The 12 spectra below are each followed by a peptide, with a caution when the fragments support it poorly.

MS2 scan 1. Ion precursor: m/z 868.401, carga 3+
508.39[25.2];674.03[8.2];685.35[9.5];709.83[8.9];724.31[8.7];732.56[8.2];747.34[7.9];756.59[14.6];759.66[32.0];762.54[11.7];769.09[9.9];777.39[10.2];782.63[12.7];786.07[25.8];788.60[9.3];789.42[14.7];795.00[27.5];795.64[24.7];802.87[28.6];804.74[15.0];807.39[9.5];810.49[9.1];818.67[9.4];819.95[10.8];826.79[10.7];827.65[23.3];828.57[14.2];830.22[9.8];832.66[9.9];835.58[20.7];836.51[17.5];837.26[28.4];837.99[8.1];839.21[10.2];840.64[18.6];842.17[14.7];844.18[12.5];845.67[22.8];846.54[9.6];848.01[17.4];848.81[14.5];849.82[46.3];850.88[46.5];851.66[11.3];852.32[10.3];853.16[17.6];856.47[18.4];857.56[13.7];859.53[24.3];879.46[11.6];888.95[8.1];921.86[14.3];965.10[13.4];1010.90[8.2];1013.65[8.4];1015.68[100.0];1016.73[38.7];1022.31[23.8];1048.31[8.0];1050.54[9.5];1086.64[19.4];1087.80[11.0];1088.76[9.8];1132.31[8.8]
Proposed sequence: EEEATTTPAASSEAAAAPEPTSEEVK, 85%
Mods: none; Order taken from the database: E1-T7, A9-A16, P18-E19, P20-S22, E23-K26
Annotated peaks: 759.66 b16(2+); 762.54 b7; 789.42 y7; 795.00 b17(2+); 859.53 b8; 921.86 y19(2+); 1015.68 y9; 1016.73 y9 13C; 1050.54 b22(2+); 1086.64 y10; 1087.80 y10 13C

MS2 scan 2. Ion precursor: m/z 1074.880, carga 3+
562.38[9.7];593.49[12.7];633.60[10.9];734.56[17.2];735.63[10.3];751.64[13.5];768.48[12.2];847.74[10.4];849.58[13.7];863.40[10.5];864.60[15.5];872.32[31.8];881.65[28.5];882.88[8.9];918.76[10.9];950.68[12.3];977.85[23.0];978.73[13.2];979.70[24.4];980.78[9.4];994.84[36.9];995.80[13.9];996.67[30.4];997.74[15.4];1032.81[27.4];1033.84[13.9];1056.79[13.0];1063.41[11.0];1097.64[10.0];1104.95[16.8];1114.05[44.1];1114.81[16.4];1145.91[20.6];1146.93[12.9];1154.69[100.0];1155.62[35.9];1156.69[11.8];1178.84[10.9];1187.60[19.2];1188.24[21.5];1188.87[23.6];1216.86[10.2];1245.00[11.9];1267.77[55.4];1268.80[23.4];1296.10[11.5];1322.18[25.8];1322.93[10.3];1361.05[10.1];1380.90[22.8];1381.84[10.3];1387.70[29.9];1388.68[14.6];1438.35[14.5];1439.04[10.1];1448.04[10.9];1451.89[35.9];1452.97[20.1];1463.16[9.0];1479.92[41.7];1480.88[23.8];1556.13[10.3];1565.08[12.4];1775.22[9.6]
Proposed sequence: ELLNSYEFPGDDVPVVSGSALN(deam)ALTALTSNK, 50%; or ELLNSYEFPGDDVPVVSGSALNALTALTSNK via the M+1 peak, 35%
A deamidated peptide is hard to tell from a heavier isotope of the unmodified one.
Source protein: Elongation factor Tu (SELMODRAFT_236411, D8T8L9); Location: 152-182
Annotated peaks, taking the likeliest candidate: 562.38 y5; 633.60 y6; 734.56 y7; 735.63 y7 13C; 847.74 y8; 849.58 b7; 872.32 y18(2+); 918.76 y9; 979.70 y20(2+) or b8-NH3; 994.84 b19-H2O(2+); 996.67 b8; 997.74 b8 13C; 1114.05 y23(2+); 1188.87 b23(2+); 1296.10 b25(2+); 1380.90 b12; 1381.84 b12 13C; 1438.35 b28(2+); 1451.89 a13; 1479.92 b13; 1480.88 b13 13C; 1775.22 b16

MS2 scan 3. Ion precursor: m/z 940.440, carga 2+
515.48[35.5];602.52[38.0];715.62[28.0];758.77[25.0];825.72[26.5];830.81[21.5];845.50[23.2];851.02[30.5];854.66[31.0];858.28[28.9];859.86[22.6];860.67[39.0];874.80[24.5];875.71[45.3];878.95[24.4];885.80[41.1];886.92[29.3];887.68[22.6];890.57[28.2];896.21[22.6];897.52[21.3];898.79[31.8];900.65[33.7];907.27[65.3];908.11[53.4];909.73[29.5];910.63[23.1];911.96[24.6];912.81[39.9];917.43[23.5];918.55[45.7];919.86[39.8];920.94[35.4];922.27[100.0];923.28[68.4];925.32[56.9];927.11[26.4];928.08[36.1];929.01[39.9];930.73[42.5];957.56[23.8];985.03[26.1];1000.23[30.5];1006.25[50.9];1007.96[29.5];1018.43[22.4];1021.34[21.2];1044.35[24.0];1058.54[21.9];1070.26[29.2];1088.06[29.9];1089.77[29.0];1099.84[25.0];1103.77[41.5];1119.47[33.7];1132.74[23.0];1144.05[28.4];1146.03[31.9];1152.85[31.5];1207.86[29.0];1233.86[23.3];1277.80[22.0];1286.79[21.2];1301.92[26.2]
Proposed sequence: NM(ox)NWTITDTALSPDQR via the M+1 peak, 35%
Annotated peaks: 515.48 y4; 602.52 y5; 715.62 y6; 1103.77 y10; 1277.80 b11

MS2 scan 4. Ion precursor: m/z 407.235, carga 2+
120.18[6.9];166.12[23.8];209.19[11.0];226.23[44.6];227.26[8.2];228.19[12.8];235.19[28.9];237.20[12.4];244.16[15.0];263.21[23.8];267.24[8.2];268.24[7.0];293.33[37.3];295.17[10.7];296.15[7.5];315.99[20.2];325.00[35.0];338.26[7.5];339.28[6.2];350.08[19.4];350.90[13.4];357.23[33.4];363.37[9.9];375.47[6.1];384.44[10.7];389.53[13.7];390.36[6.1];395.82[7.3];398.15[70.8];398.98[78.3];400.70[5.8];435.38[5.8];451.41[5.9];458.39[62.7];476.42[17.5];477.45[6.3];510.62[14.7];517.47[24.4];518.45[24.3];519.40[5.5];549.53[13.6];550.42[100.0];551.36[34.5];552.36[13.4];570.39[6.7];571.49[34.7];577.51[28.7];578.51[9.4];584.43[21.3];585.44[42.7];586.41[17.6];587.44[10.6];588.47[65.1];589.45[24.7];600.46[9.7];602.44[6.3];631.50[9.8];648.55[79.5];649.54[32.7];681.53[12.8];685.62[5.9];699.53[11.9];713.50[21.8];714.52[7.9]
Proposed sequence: KPHLTAF, 95%
Mods: none; Order taken from the database: none
Annotated peaks: 120.18 imm. F; 166.12 y1; 209.19 b2-NH3; 226.23 b2; 237.20 y2; 325.00 b6(2+); 338.26 y3; 363.37 b3; 398.15 parent-H2O(2+); 451.41 y4; 458.39 b4-H2O; 476.42 b4; 477.45 b4 13C; 570.39 y5-H2O; 577.51 b5; 578.51 b5 13C; 588.47 y5; 589.45 y5 13C; 631.50 b6-NH3; 648.55 b6; 649.54 b6 13C; 685.62 y6

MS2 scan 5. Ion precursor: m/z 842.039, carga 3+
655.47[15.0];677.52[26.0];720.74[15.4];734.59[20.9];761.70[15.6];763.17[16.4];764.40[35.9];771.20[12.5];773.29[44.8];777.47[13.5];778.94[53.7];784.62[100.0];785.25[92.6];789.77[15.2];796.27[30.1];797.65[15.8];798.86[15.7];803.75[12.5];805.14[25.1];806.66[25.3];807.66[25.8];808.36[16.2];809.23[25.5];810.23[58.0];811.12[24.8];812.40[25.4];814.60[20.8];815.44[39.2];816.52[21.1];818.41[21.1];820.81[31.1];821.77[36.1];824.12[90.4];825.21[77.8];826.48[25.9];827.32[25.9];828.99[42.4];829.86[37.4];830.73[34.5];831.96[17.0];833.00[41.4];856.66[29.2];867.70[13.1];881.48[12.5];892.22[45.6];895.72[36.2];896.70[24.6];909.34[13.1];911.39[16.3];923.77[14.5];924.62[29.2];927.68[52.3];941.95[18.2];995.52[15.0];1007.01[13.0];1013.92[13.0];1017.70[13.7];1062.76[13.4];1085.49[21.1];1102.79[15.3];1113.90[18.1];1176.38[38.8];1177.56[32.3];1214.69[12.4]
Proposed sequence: ATPEVHVPGSDNSM(ox)SSFSGPSDSSK via the M+1 peak, 85%
Mods: oxidation on M14; Source protein: Uncharacterized protein (SELMODRAFT_446268, D8SPZ7); Location: 429-453; Order taken from the database: A1-T2, P3-V7, P8-M14, S18-K25
Annotated peaks: 764.40 y8; 784.62 y23(3+); 818.41 y16(2+) or y24(3+); 895.72 y18(2+); 911.39 y9; 1085.49 y11; 1176.38 y23(2+)

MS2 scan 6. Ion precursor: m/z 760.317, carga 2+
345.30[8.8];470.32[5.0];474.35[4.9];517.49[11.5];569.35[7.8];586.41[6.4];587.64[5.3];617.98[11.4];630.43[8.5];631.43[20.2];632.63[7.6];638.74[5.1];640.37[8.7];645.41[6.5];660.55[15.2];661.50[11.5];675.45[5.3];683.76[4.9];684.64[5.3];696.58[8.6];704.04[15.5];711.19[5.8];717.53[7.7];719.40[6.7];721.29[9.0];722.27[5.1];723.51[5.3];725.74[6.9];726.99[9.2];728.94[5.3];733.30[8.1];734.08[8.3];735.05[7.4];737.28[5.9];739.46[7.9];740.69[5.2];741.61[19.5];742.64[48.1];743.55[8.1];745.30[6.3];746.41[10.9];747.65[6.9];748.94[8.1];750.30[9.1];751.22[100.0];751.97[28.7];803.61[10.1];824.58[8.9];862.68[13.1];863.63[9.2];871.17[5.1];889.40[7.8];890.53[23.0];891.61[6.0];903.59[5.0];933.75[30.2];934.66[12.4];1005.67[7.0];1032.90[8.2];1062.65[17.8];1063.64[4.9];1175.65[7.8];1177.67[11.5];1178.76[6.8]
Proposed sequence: IGDGN(deam)GDSGDGGGDGLR, 95%
Mods: deamidation on N5; Source protein: Cardiolipin synthase N-terminal domain-containing protein (SELMODRAFT_446102, D8SNR3); Location: 77-93; Order taken from the database: G13-D14, G15-R17
Annotated peaks: 345.30 y3; 517.49 y5; 617.98 y14(2+); 630.43 b7; 631.43 y7; 675.45 y15(2+); 704.04 y16(2+); 717.53 b8; 746.41 y8; 751.22 parent-H2O(2+); 803.61 y9; 889.40 b10; 890.53 y10; 891.61 y10 13C; 1005.67 y11; 1062.65 y12; 1063.64 y12 13C; 1175.65 b14; 1177.67 y13; 1178.76 y13 13C

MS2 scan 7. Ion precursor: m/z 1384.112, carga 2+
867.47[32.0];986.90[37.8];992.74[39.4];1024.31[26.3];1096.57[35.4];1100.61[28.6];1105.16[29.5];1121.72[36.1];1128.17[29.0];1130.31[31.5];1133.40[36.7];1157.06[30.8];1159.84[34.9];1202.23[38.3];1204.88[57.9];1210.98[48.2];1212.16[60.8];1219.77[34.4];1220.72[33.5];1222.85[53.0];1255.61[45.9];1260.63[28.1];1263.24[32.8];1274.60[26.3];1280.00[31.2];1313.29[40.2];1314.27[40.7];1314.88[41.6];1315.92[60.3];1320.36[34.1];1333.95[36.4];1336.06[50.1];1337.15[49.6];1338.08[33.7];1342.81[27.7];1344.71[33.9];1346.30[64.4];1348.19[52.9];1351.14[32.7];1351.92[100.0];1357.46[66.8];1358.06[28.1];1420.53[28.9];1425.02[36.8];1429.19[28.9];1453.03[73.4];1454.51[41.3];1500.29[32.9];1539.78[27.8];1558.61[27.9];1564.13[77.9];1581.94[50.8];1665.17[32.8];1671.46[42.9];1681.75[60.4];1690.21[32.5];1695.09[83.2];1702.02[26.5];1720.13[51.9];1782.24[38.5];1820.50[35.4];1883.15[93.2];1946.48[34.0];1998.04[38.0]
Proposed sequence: QEAPETLDTSLETETEGSNEAEETR via the M+1 peak, 90%
Mods: none; Source protein: MINDY deubiquitinase domain-containing protein (SELMODRAFT_437710, D8QP19); Location: 218-242; Order taken from the database: Q1-L7, G17-R25
Annotated peaks: 992.74 y9; 1121.72 y10; 1222.85 y11; 1314.88 b12; 1351.92 y12; 1453.03 y13; 1581.94 y14; 1695.09 y15; 1782.24 y16; 1883.15 y17; 1998.04 y18

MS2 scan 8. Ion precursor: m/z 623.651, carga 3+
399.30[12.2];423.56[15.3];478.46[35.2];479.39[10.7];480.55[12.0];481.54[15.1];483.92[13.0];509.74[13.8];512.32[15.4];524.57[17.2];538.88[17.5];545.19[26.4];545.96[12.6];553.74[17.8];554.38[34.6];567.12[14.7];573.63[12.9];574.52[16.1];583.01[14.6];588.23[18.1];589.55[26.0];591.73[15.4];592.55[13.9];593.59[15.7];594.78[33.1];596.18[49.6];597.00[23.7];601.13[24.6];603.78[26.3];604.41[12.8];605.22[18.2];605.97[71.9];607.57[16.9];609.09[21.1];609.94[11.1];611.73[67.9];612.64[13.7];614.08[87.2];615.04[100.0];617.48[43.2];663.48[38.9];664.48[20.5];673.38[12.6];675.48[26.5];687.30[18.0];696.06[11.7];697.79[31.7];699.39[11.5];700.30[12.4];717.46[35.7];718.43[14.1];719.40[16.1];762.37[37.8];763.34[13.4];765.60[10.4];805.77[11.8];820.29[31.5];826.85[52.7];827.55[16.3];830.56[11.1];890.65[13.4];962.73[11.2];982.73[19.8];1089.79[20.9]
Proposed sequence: QTLQEHLQGAVGQPM(ox)SK via the M+1 peak, 99%
Mods: oxidation on M15; Order taken from the database: Q1-T2, L3-Q4, E5-Q8, G9-A10, G12-Q13, P14-K17
Annotated peaks: 478.46 y4; 479.39 y4 13C; 617.48 parent-H2O(3+); 663.48 y6; 664.48 y6 13C; 696.06 b13(2+); 699.39 y13(2+); 719.40 b6-H2O; 762.37 y7; 820.29 y15(2+); 890.65 y9

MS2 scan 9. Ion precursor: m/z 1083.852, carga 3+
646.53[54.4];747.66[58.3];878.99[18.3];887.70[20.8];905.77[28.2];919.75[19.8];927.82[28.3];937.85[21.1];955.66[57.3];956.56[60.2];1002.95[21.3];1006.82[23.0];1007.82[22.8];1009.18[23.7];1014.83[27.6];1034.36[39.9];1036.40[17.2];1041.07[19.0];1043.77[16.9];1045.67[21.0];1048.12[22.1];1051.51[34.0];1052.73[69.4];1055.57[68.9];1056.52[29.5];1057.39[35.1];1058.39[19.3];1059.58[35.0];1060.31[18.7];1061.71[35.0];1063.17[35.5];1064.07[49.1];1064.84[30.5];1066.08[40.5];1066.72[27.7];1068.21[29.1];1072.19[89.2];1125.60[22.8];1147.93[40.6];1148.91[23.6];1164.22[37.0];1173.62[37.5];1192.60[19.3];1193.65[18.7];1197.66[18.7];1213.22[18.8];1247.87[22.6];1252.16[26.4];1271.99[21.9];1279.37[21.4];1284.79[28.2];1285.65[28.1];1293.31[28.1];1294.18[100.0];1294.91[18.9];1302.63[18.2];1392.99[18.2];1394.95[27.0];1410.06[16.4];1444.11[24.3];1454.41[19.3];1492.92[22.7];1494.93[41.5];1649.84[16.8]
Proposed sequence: LPSSTGPTDVPASGQTTEQ(deam)TESATGTTPSVTSR, 55%; or LPSSTGPTDVPASGQ(deam)TTEQTESATGTTPSVTSR, 20%; or LPSSTGPTDVPASGQTTEQTESATGTTPSVTSR via the M+1 peak, 5%
Annotated peaks, taking the likeliest candidate: 646.53 y6; 747.66 y7; 887.70 y9-H2O; 905.77 y9; 955.66 b10; 1006.82 y10; 1043.77 b21(2+); 1052.73 b11; 1064.07 y21(2+); 1164.22 b24-H2O(2+); 1192.60 b13-H2O or b25-H2O(2+); 1197.66 y24(2+); 1252.16 b26(2+); 1302.63 b27(2+); 1394.95 y14 or b29(2+); 1494.93 b31(2+)

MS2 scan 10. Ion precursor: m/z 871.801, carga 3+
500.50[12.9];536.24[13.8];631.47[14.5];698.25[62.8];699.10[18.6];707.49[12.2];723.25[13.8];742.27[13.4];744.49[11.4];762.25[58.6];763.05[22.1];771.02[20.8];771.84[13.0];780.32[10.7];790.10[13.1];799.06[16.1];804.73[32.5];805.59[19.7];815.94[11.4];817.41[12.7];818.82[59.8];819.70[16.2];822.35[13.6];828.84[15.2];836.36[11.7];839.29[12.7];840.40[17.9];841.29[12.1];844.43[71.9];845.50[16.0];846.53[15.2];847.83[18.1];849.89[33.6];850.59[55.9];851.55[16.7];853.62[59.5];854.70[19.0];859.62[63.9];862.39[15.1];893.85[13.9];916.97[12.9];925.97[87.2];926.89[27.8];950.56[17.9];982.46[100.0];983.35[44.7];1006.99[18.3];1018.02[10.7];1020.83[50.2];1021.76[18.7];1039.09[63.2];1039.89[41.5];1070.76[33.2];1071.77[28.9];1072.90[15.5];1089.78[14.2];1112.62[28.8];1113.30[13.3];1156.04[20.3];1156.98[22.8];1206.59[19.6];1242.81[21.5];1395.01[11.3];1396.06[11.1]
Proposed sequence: EATSFLLDVLKPN(deam)LPEHAM(ox)LQTK via the M+1 peak, 90%
Mods: deamidation on N13 and oxidation on M19; Order taken from the database: E1-A2, D8-V9, P12-L14, P15-E16, A18-K23
Annotated peaks: 536.24 b5; 698.25 y12(2+); 707.49 y6; 742.27 y19(3+); 744.49 b7-H2O; 762.25 b7 or y13(2+); 804.73 y21(3+); 818.82 y14(2+); 844.43 y7; 845.50 y7 13C; 925.97 y16(2+); 982.46 y17(2+); 1039.09 y18(2+); 1070.76 y9; 1089.78 b10; 1112.62 y19(2+); 1156.04 y20(2+); 1206.59 y21(2+)

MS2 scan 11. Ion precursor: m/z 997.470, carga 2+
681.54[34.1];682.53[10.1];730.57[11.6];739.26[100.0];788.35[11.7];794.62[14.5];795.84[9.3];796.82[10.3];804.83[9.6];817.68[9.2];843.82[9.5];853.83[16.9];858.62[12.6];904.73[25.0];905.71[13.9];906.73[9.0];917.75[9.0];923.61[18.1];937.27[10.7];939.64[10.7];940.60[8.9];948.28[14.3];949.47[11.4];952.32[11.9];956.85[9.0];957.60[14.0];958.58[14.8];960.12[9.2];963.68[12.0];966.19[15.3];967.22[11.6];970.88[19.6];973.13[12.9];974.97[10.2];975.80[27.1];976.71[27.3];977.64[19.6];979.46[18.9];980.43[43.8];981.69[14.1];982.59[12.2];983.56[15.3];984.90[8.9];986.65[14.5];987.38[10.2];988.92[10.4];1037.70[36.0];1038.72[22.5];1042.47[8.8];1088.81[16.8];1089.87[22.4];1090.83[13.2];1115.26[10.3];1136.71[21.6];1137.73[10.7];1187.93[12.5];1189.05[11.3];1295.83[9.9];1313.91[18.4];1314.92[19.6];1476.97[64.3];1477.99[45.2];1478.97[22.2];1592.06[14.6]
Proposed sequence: VW(kyn)LDPNEVNEISM(ox)ANSR, 85%
Mods: oxidation to kynurenine on W2 and oxidation on M13; Order taken from the database: W2-L3, P5-E7, S12-R17
Annotated peaks: 681.54 y6; 682.53 y6 13C; 739.26 y13(2+); 794.62 y7; 796.82 y14(2+); 858.62 b7; 923.61 y8; 939.64 b8-H2O; 948.28 y16(2+); 957.60 b8; 988.92 parent-H2O(2+); 1037.70 y9; 1038.72 y9 13C; 1136.71 y10; 1137.73 y10 13C; 1295.83 b11-H2O; 1313.91 b11; 1476.97 y13; 1477.99 y13 13C; 1592.06 y14

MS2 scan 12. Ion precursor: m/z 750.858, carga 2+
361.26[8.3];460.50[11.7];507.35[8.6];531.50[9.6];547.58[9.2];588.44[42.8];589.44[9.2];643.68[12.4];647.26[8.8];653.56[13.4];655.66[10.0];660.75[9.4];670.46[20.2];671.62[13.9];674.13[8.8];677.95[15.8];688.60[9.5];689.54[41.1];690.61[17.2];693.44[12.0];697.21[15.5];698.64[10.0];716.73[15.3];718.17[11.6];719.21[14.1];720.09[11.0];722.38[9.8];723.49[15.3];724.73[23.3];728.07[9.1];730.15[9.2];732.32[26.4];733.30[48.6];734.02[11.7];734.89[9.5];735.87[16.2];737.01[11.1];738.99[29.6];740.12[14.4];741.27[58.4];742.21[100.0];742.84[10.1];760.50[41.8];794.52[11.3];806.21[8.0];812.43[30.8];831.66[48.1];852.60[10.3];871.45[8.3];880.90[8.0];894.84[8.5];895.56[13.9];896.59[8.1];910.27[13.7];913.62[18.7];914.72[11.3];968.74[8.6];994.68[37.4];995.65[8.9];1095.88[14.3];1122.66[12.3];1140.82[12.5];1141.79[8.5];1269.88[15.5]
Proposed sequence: GASW(kyn)TYAATGAVEGR, 85%
Mods: oxidation to kynurenine on W4; Source protein: Granulins domain-containing protein (SELMODRAFT_139792, D8QMM0); Location: 153-167; Order taken from the database: G1-S3, G14-R15
Annotated peaks: 361.26 y3; 460.50 y4; 507.35 b5; 531.50 y5; 588.44 y6; 589.44 y6 13C; 643.68 y12(2+); 670.46 b6; 689.54 y7; 690.61 y7 13C; 723.49 b7-H2O; 742.21 parent-H2O(2+); 760.50 y8; 794.52 b8-H2O; 812.43 b8; 831.66 y9; 895.56 b9-H2O; 896.59 b9-H2O 13C; 913.62 b9; 914.72 b9 13C; 994.68 y10; 995.65 y10 13C; 1095.88 y11; 1122.66 b12-H2O; 1140.82 b12; 1141.79 b12 13C; 1269.88 b13

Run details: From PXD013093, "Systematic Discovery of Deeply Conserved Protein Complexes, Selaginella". Sample species: Selaginella moellendorffii. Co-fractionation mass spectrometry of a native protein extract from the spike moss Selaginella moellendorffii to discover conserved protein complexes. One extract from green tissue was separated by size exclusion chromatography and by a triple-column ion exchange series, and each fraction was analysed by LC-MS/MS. Digest: trypsin. The experiment used Orbitrap Fusion Lumos as its mass spectrometer. Fragment m/z values are accurate only to about 0.5.